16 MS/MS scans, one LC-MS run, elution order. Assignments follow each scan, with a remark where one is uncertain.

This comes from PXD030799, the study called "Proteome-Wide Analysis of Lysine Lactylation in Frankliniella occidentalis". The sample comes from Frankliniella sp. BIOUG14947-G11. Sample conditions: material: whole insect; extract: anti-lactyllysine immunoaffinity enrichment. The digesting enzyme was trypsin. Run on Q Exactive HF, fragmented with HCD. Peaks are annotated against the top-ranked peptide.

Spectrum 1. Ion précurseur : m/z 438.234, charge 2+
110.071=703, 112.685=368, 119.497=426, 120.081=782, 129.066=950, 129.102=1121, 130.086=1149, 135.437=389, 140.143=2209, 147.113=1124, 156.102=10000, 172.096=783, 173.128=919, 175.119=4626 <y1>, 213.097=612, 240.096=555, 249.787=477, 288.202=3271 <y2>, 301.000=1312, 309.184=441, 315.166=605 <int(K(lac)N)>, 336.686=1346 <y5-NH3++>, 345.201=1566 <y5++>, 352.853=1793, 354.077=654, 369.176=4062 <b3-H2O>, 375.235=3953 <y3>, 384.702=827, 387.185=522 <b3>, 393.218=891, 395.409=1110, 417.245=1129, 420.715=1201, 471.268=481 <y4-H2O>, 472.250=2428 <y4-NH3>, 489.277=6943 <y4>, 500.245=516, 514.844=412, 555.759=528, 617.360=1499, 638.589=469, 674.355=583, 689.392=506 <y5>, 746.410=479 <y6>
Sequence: EGK(lac)NSLR
Confidence in the match: highly likely

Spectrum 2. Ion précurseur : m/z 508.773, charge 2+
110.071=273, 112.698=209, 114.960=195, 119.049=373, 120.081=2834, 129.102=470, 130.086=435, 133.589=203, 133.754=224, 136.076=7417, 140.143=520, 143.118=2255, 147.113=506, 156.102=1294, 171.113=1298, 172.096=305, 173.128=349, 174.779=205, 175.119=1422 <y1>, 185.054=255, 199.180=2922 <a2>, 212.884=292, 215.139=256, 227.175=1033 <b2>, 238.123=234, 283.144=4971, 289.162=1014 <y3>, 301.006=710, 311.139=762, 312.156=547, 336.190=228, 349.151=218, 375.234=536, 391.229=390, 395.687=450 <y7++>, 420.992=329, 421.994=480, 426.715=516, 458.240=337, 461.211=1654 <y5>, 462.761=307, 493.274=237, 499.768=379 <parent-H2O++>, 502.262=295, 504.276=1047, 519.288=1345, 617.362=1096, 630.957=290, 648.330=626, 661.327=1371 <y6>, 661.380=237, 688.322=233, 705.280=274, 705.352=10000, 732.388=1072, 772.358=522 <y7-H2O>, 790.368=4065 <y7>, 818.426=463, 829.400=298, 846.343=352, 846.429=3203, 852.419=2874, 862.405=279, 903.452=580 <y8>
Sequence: LIEK(lac)GDGGR
Confidence in the match: highly likely

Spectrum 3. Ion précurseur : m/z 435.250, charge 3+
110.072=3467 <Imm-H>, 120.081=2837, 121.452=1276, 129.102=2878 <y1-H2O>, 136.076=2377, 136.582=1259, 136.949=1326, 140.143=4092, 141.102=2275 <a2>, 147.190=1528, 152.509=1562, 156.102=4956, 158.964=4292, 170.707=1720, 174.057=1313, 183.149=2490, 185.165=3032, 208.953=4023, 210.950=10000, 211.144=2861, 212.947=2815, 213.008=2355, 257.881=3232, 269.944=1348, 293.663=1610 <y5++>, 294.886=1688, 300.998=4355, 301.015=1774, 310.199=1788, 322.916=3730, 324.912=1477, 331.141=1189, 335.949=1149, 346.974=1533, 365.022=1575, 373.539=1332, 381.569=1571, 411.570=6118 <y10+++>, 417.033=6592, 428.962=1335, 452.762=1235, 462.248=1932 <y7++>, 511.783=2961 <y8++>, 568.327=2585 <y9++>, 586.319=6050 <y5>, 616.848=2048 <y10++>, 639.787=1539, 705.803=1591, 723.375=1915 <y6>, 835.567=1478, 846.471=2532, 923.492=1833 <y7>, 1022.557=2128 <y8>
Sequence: APIVK(lac)HPDNLK
Confidence in the match: highly likely

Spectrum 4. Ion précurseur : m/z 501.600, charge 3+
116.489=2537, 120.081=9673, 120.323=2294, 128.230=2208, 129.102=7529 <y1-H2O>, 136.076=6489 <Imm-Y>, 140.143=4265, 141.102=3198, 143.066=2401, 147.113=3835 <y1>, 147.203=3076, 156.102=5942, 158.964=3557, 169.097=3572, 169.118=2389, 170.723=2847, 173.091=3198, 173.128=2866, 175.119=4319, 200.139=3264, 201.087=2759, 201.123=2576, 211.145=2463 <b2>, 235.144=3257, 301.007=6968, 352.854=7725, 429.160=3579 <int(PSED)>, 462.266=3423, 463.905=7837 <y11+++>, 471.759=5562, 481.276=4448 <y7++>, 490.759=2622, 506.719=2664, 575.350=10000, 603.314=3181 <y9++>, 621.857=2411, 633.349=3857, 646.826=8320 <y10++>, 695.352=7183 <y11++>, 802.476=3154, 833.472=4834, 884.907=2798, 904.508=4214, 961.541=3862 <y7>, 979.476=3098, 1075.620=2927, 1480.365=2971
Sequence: LPSEDPTRPK(lac)YK
Confidence in the match: less likely
Alternatives: IPSEDPTRPK(lac)YK, less likely
Mass alone cannot separate the I and L versions.

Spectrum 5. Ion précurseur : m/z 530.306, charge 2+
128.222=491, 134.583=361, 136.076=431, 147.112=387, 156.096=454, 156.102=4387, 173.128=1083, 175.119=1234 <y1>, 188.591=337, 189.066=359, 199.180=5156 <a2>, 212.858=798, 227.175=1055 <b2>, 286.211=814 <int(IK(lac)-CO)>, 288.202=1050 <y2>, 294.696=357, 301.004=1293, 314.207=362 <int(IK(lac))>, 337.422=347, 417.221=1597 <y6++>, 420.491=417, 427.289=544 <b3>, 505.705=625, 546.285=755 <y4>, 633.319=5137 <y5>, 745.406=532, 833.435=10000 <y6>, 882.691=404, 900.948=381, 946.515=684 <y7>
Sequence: LIK(lac)SEEIR
Confidence in the match: highly likely

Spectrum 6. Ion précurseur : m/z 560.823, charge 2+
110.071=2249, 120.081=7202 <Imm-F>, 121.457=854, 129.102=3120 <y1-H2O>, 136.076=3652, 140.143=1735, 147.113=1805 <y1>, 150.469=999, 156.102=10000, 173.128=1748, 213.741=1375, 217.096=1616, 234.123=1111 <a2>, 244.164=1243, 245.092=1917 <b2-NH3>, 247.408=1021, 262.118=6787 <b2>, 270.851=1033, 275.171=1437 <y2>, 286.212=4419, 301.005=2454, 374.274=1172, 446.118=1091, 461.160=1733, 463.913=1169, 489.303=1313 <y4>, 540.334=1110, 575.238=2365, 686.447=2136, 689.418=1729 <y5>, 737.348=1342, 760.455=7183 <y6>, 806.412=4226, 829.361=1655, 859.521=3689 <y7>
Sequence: FNVAK(lac)TLQK
Confidence in the match: highly likely

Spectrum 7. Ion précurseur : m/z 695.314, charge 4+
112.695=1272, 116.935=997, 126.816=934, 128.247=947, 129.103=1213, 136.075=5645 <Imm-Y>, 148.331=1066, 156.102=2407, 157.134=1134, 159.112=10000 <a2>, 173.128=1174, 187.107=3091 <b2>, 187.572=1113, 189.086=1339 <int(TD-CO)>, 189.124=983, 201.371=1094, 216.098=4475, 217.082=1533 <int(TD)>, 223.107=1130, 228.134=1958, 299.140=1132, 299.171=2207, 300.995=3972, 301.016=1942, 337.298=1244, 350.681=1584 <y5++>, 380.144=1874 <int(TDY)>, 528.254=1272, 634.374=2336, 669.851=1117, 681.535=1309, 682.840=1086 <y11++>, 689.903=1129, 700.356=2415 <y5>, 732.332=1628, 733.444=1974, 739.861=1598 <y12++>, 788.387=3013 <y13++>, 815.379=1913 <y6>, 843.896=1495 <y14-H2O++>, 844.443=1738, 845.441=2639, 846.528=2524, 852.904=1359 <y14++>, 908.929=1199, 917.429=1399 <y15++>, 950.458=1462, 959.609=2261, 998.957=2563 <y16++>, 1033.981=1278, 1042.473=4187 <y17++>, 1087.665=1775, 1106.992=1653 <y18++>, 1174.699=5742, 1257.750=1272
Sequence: SVTDYESYEEPNHAEVIDMGK(lac)HR
Confidence in the match: more likely than not

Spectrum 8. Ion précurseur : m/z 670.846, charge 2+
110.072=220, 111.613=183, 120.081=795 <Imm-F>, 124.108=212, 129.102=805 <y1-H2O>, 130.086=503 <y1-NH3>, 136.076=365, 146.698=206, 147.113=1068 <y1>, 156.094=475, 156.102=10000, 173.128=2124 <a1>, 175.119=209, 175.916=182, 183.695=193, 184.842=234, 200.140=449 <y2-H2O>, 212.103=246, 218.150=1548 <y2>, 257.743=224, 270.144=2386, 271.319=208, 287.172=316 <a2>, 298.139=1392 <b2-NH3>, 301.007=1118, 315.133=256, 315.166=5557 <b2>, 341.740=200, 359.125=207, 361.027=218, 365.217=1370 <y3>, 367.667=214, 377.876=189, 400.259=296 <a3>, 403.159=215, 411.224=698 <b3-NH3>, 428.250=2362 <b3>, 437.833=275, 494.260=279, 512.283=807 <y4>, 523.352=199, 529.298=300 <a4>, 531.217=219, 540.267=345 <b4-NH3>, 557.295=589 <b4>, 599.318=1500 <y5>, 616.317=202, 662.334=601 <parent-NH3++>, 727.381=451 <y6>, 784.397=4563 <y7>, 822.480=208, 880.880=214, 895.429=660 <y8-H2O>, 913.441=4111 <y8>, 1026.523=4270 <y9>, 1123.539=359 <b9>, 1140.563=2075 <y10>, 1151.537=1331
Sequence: K(lac)NLEGQSFFAK
Confidence in the match: highly likely

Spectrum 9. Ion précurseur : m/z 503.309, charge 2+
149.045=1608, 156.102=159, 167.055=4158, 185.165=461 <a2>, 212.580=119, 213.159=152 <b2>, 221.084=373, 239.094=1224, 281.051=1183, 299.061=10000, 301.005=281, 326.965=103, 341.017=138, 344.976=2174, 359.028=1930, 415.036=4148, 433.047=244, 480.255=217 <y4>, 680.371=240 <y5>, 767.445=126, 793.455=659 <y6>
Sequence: IVLK(lac)SAFR
Confidence in the match: about even

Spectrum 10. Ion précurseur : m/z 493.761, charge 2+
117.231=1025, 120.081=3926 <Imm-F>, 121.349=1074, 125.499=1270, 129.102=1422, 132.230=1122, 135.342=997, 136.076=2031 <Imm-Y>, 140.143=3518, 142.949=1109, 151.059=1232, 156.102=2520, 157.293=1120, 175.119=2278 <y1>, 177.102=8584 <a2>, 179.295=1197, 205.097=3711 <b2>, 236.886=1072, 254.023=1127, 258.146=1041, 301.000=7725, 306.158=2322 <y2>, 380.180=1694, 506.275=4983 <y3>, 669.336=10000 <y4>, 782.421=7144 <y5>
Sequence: GFLYK(lac)MR
Confidence in the match: highly likely

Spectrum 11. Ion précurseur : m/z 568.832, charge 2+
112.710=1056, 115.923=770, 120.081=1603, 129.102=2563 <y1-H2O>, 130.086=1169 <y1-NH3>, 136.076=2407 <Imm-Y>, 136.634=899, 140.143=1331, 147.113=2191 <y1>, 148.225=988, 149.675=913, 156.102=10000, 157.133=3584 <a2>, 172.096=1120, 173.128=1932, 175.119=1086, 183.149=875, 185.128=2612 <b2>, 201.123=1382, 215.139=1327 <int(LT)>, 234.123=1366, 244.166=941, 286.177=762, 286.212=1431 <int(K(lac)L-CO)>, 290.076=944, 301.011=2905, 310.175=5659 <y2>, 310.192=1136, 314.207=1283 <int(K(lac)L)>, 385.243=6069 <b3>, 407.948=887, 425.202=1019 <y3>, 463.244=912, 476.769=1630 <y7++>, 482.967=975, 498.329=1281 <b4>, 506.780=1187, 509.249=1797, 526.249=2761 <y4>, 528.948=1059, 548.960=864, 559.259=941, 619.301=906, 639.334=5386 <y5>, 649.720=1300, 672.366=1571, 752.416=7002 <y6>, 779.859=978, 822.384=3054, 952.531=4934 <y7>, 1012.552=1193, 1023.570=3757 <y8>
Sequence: LAK(lac)LLTDYK
Confidence in the match: highly likely

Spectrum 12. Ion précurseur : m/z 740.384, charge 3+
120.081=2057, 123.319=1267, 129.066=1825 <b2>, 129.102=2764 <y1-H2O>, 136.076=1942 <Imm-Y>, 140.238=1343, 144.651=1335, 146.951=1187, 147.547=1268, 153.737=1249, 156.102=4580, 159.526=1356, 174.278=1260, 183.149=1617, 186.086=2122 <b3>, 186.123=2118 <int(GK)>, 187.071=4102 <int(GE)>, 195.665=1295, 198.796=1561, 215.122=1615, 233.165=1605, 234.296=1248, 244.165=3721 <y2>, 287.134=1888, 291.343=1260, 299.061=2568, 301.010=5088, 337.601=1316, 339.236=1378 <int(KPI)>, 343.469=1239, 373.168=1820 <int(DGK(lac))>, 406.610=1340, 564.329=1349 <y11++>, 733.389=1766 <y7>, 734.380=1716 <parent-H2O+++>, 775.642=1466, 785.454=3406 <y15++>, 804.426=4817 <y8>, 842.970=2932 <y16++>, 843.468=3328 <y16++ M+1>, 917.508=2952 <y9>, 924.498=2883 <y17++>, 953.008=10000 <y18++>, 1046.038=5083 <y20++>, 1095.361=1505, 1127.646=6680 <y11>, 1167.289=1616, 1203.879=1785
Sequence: GAGEGYDGK(lac)GKPIIAMASISPK
Confidence in the match: about even
Alternatives: GAGEGYDGKGK(lac)PIIAMASISPK, less likely
The fragments leave the site open.

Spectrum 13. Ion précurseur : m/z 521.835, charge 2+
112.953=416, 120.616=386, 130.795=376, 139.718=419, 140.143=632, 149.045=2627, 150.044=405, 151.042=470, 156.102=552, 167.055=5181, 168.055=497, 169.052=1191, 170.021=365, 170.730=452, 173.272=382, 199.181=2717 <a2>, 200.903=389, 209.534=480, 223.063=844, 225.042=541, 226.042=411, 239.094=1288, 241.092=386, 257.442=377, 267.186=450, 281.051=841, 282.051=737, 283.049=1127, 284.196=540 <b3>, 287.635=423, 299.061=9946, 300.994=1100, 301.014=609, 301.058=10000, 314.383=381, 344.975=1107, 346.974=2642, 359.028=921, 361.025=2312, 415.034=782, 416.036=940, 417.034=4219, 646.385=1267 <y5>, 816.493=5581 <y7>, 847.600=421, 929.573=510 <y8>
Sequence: ILGLSK(lac)LAR
Confidence in the match: about even

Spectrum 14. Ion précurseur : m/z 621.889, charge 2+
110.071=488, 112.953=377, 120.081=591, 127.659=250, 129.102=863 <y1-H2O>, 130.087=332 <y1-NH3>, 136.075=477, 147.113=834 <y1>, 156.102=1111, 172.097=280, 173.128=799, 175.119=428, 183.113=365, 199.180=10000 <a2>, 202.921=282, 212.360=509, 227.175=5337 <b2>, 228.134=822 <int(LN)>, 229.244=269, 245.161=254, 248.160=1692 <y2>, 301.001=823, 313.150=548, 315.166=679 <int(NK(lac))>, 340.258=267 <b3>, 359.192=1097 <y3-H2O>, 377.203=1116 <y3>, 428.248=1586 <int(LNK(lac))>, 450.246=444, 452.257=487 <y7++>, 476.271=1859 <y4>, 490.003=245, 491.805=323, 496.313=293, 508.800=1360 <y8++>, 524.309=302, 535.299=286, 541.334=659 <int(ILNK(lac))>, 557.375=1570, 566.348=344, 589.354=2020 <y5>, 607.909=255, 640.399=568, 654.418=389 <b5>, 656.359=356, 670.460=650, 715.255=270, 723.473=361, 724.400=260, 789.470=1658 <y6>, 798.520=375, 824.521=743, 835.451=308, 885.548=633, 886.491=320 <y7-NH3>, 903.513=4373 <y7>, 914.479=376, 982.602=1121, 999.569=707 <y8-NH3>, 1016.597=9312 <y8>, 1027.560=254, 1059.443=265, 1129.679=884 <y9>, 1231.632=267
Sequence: LILNK(lac)IVETK
Confidence in the match: highly likely

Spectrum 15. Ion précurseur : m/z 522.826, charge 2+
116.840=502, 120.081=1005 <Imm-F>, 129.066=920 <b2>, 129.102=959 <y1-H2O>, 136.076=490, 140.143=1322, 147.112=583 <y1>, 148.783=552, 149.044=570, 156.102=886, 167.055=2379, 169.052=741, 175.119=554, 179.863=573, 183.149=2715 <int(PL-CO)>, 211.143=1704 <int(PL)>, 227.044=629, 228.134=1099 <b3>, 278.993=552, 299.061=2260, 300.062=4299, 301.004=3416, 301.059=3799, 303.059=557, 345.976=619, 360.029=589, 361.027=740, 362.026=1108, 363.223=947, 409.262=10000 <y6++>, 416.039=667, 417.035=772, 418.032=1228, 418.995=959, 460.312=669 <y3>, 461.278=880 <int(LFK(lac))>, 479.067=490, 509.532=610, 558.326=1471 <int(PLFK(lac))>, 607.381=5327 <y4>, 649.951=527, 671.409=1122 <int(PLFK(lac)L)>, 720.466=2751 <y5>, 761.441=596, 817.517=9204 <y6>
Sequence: AGVPLFK(lac)LK
Confidence in the match: highly likely

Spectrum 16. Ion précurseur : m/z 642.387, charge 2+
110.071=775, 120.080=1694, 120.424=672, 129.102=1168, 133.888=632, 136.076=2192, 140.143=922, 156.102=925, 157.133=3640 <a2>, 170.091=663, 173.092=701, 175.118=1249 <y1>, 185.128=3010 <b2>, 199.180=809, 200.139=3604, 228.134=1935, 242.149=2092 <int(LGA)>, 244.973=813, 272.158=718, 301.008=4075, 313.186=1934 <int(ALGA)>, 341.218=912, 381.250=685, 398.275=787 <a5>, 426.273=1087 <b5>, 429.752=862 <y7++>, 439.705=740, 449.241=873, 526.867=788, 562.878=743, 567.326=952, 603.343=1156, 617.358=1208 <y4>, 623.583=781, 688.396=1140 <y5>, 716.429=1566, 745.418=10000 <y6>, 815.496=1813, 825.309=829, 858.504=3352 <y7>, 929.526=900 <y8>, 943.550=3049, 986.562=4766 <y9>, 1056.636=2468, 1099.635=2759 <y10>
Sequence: AILGALGALK(lac)ER
Confidence in the match: highly likely